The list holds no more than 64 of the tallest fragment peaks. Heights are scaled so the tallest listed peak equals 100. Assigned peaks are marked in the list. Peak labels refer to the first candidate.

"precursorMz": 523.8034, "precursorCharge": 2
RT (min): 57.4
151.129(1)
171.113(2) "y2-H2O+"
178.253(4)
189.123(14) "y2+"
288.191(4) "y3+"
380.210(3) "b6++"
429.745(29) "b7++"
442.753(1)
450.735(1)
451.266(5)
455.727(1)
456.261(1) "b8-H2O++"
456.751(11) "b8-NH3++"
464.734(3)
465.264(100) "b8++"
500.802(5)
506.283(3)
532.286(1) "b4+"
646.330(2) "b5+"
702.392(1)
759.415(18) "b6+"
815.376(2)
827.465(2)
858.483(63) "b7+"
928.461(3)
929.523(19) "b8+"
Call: RVFENIVAV 0.99
Modified residues: none | Monoisotopic mass: 1045.5920 Da | Mass error: +0.2 ppm | Share of listed intensity explained: 89% | Bonds covered: 5 of 8 | Source protein: TNF receptor-associated factor 1 (TRAF1, Q13077) | Species: Homo sapiens | Measured neutral mass: 1045.592 Da | Order not shown by the fragments: R1-E4

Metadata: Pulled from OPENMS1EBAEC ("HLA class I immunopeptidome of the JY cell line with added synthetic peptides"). Origin (species): Homo sapiens. Sample conditions: strain: JY cell line. Sample preparation did not include digestion with a protease. Fragmentation | CID.